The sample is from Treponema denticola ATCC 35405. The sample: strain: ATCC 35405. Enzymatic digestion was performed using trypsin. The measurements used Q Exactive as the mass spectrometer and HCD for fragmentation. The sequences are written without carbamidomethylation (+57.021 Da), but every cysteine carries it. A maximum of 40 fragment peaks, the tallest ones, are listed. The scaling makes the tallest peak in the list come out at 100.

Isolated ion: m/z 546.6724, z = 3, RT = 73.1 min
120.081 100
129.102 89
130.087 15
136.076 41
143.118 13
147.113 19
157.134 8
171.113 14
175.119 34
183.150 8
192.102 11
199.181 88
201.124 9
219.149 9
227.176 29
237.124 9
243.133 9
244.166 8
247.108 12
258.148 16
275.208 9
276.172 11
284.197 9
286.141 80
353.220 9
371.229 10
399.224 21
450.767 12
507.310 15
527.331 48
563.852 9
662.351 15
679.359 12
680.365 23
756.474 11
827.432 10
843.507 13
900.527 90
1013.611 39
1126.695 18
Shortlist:
  LLDGILIGSTKPIAAR [almost certain]
Modified residues: none; Theoretical neutral mass: 1636.9876 Da; Precursor error: +4.7 ppm; Cleavages seen: 9 of 15; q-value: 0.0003; Source protein: Lipoprotein (TDE_2104, Q73KW3); Residues: 159-174; Species: Treponema denticola; Precursor neutral mass: 1636.995 Da; Order not shown by the fragments: D3-G4, T10-K11, P12-A15
Peak assignments:
900.527 → y9
199.181 → a2
286.141 → int. LDG
527.331 → y5
1013.611 → y10
175.119 → y1
227.176 → b2
399.224 → b4
1126.695 → y11
507.310 → y10 2+
171.113 → int. GI
843.507 → y8
143.118 → int. GI-CO
450.767 → y9 2+
756.474 → y7
371.229 → a4
353.220 → int. PIAA
563.852 → y11 2+
284.197 → int. GIL